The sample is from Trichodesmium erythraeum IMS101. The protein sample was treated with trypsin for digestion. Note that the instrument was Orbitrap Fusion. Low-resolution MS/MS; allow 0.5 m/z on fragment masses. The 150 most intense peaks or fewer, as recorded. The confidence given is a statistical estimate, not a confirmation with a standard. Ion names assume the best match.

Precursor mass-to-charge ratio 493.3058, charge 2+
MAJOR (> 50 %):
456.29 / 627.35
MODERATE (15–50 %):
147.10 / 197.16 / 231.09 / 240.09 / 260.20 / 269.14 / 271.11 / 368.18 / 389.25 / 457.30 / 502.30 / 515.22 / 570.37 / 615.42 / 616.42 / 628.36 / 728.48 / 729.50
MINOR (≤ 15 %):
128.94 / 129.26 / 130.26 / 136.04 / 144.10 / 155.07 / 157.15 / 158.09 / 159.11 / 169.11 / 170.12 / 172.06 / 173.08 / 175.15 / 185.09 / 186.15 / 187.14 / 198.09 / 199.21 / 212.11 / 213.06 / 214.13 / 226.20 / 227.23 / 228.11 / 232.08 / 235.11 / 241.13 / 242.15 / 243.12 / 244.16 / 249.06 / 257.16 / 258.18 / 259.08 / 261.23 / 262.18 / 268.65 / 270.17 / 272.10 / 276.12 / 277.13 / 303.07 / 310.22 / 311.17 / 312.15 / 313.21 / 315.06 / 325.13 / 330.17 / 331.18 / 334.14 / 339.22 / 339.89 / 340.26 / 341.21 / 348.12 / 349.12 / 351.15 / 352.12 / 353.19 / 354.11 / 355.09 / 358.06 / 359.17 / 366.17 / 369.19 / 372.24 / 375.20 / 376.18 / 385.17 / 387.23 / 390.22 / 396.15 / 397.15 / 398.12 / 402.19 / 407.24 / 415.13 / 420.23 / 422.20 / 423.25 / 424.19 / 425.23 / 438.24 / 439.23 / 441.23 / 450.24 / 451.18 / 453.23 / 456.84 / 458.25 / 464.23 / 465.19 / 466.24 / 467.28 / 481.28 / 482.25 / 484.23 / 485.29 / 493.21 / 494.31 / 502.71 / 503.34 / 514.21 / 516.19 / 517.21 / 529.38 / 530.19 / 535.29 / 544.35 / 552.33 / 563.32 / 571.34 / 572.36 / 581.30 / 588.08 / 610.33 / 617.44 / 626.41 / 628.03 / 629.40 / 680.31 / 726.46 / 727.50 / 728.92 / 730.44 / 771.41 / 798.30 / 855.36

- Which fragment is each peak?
  y(1)-H2O = 157.15; y(1) = 175.15; b(2)-H2O = 240.09; b(2) = 258.18; y(2)-NH3 = 259.08; y(2) = 276.12; b(3)-H2O = 353.19; y(3) = 389.25; y(3) iso1 = 390.22; y(4) = 502.30; y(5) = 615.42; y(5) iso1 = 616.42; y(6) = 728.48

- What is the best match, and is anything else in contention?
  EQILLLTR, almost certain

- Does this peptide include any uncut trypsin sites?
  Count: 0.

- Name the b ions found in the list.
  b2.

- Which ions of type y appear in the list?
  y1, y2, y3, y4, y5 and y6.

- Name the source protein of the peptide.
  GTPase Era (era, Q110F4), residues 210 to 217.